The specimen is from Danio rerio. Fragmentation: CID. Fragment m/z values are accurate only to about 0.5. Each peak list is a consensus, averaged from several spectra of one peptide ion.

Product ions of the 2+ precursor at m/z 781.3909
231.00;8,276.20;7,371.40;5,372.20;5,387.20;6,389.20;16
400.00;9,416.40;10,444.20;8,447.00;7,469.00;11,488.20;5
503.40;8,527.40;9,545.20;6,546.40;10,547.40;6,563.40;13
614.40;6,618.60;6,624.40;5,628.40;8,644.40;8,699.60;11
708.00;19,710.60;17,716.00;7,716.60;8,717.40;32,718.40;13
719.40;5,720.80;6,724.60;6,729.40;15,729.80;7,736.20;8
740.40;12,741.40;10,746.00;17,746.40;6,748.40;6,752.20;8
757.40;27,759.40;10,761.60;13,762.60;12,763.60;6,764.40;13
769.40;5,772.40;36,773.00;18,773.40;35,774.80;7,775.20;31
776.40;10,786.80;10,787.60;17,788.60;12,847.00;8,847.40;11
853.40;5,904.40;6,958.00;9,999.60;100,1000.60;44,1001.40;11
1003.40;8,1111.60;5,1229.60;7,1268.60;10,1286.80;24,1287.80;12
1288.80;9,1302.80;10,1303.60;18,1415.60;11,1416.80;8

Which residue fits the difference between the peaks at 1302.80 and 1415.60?
Observed 112.80, residue mass 113.08, matched to leucine or isoleucine (L/I).

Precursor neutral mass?
M = (m/z − 1.00728) × 2 = 1560.767 Da.

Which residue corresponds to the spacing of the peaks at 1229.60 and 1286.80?
The match is glycine (G): gap 57.20, residue mass 57.02.

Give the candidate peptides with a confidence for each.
{"FKGTEPDAPTEELK": 0.99}

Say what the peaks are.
[(999.60, "y9"), (1000.60, "y9 M+1"), (772.40, "precursor-H2O++"), (775.20, "b7"), (757.40, "b7-H2O"), (1286.80, "y12"), (708.00, "y13++"), (787.60, "y7"), (389.20, "y3"), (563.40, "b5"), (1287.80, "y12 M+1"), (1415.60, "b13"), (1268.60, "y12-H2O"), (546.40, "b5-NH3"), (1302.80, "b12"), (416.40, "b4-H2O"), (716.60, "y6"), (276.20, "b2"), (1229.60, "y11"), (545.20, "b5-H2O"), (372.20, "y3-NH3"), (769.40, "y7-H2O"), (1111.60, "y10-NH3"), (371.40, "y3-H2O")]

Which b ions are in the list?
b2, b5, b7, b12 and b13.